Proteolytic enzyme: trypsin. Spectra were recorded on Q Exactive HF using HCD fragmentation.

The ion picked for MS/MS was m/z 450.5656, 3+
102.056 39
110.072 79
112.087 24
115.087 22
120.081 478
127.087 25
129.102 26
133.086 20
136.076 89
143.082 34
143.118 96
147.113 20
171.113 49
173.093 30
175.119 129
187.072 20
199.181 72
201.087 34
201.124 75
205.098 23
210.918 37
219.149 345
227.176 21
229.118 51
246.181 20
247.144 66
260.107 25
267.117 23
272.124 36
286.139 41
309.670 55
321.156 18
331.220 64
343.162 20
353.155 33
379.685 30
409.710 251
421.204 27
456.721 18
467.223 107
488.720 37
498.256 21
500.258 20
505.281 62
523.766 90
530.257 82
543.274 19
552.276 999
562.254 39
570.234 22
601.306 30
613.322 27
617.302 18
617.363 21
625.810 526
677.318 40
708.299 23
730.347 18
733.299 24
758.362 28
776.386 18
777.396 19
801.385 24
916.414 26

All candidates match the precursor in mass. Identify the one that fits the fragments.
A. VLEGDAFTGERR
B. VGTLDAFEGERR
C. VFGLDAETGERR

(C)

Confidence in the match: 99%
Identified fragments:
m/z 552.276: y10++
m/z 625.810: y11++
m/z 120.081: imm F
m/z 219.149: a2
m/z 409.710: y7++
m/z 175.119: y1
m/z 467.223: y8++
m/z 143.118: internal-GL-CO
m/z 523.766: y9++
m/z 201.124: internal-LD-CO
m/z 247.144: b2
m/z 331.220: y2
m/z 309.670: y5++
m/z 229.118: internal-LD
m/z 171.113: internal-GL
m/z 286.139: internal-GLD
m/z 102.056: imm E
m/z 201.087: internal-AE
m/z 601.306: y5-NH3
m/z 173.093: internal-AE-CO
m/z 916.414: y8-NH3
m/z 112.087: imm R-NH3
m/z 801.385: y7-NH3
m/z 205.098: internal-FG
m/z 500.258: y4-NH3
m/z 187.072: internal-DA
m/z 543.274: y10-H2O++
m/z 730.347: y6-NH3
m/z 617.302: y11-NH3++